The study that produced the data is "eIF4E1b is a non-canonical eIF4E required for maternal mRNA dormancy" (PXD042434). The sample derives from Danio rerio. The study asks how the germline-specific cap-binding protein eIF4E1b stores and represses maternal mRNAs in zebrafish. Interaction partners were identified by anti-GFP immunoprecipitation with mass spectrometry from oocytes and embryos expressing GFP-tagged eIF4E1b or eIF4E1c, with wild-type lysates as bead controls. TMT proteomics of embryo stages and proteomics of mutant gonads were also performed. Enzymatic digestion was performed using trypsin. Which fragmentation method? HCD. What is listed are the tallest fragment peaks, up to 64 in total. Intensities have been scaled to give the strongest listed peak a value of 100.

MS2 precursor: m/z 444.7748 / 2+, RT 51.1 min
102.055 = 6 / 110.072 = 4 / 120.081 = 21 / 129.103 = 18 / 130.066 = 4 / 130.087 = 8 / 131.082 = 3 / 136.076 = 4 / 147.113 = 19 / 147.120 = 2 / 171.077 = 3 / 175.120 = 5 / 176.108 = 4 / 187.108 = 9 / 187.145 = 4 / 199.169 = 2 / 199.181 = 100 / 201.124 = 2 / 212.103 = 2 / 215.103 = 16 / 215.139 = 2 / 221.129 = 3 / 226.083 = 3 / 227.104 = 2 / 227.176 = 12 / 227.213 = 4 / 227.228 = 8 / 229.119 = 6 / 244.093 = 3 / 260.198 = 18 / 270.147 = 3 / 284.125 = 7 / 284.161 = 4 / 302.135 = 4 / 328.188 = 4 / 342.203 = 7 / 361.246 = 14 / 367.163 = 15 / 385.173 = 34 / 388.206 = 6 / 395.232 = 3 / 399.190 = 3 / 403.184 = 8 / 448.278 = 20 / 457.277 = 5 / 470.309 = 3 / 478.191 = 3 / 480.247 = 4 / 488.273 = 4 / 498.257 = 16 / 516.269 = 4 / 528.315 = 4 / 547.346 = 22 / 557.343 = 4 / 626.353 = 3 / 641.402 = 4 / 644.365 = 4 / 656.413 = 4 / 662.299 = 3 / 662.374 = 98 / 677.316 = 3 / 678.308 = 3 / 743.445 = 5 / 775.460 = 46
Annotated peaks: y1-H2O at 129.103; y1-NH3 at 130.087; y1 at 147.113; VS internal at 187.108; TI-CO internal at 187.145; a2 at 199.181; ID-CO internal at 201.124; DV internal at 215.103; TI internal at 215.139; b2 at 227.176; ID internal at 229.119; y2 at 260.198; DVS-H2O internal at 284.125; DVS internal at 302.135; IDV internal at 328.188; b3 at 342.203; y3 at 361.246; DVST internal at 403.184; y4 at 448.278; y5 at 547.346; y6-H2O at 644.365; y6 at 662.374; y7 at 775.460
Potential peptides:
- IIDVSTIK [0.99]
Modifications: none | Chemical formula: C40H73N9O13 | Intensity explained: 67% | Cleavages seen: 7 of 7 | Taxon: Danio rerio | Residues the ladder does not order: none
Probably co-isolated: FSVSPVVR (2+, m/z 445.76): y1 at 175.120; y4 at 470.309; y5 at 557.343; y6 at 656.413; y7 at 743.445